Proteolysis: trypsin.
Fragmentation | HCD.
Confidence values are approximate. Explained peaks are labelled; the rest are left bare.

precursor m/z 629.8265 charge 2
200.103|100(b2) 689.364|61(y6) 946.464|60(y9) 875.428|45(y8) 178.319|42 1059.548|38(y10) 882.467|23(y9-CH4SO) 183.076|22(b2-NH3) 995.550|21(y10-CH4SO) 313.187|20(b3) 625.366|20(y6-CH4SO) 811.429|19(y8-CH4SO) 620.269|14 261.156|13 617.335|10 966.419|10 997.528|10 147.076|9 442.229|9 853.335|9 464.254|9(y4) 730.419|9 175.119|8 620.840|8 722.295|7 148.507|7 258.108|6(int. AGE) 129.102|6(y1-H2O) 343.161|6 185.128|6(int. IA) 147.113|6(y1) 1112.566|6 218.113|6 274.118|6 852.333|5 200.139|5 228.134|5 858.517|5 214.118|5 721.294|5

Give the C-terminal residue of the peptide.
That is lysine (K).

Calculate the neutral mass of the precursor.
1257.638 Da, the result of (m/z minus 1.00728) times 2.

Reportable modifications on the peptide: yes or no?
Yes, specifically oxidation on M10.

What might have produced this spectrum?
AQIAGEPQGM[+15.9949]LK, probability 99%

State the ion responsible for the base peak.
It is b2 at m/z 200.103: the first 2 residues (AQ), charge 1+.